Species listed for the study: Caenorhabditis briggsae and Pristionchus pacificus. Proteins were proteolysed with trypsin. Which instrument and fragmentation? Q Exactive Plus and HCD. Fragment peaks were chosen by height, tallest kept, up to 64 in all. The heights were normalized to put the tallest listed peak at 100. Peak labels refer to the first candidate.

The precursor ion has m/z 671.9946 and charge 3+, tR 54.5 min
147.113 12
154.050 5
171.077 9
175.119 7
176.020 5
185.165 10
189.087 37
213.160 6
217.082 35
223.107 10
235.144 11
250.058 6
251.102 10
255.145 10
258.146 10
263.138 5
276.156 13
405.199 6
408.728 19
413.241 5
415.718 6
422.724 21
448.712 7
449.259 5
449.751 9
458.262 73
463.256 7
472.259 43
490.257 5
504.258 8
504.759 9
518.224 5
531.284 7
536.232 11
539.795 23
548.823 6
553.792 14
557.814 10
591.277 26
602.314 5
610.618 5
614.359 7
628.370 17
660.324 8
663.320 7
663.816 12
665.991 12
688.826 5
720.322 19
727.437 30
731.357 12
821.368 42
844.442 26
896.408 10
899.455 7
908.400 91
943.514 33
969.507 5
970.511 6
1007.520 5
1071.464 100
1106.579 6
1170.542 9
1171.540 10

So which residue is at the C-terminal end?
The residue is lysine (K).

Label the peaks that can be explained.
y(1) 147.113 | internal LV-CO 185.165 | a(2) 189.087 | internal LV 213.160 | b(2) 217.082 | internal YS-CO 223.107 | internal VY-CO 235.144 | internal YS 251.102 | y(2)-H2O 258.146 | internal VY 263.138 | y(2) 276.156 | y(3) 405.199 | b(7)++ 422.724 | b(8)-H2O++ 463.256 | b(8)++ 472.259 | y(8)++ 536.232 | b(9)++ 553.792 | y(4) 591.277 | b(5) 602.314 | precursor-H2O+++ 665.991 | y(5) 720.322 | b(6) 731.357 | y(6) 821.368 | b(7) 844.442 | y(14)++ 899.455 | y(7) 908.400 | b(8) 943.514 | y(8) 1071.464 | b(9) 1106.579 | y(9) 1170.542 | y(9) isotope 1171.540

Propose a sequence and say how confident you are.
SEKKEELVYSTEWEEK
Probability correct: 0.99

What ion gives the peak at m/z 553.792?
The ion b(9)++ accounts for m/z 553.792: the first 9 residues (SEKKEELVY), charge 2+.

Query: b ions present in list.
b2, b5, b6, b7, b8 and b9.

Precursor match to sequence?
Error +2.0 ppm vs. calculated m/z 671.9932.

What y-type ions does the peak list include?
y1, y2, y3, y4, y5, y6, y7, y8, y9 and y14.